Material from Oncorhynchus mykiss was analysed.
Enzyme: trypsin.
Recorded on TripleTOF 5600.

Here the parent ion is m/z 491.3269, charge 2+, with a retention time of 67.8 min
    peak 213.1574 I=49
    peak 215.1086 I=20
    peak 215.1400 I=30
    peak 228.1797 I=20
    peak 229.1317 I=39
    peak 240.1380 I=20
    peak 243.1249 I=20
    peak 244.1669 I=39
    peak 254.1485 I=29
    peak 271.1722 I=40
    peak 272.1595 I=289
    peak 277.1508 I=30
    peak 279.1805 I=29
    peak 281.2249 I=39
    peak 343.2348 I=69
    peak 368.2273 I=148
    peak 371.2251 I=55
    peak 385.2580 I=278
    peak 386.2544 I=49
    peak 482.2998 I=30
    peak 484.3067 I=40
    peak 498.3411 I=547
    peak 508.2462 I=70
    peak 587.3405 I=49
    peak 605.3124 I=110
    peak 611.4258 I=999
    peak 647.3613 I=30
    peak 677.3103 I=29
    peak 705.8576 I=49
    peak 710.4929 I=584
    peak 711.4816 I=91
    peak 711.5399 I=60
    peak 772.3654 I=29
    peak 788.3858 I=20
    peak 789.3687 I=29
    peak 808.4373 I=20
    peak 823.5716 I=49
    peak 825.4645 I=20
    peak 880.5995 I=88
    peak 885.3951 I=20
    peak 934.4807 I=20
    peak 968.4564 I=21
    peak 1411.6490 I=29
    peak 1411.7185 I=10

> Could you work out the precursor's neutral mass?
The value is 980.639 Da, the product of (m/z − 1.00728) and 2.

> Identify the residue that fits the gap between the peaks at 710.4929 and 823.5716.
Spacing 113.0787 -> leucine or isoleucine (L/I), residue mass 113.0841.

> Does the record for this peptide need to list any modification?
No modifications to list.

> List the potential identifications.
TGLVLLPLR - 99%

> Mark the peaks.
  611.4258 y5
  710.4929 y6
  498.3411 y4
  272.1595 b3
  385.2580 y3
  368.2273 y3-NH3
  880.5995 y8
  343.2348 a4
  371.2251 b4
  823.5716 y7
  271.1722 y2-NH3
  484.3067 b5
  244.1669 a3
  254.1485 b3-H2O

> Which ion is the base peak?
m/z 611.4258 is labelled y5, which refers to the last 5 residues (LLPLR), charge 1+.

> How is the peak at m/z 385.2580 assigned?
m/z 385.2580 = y3; the last 3 residues (PLR), charge 1+.

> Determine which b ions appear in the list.
b3, b4 and b5.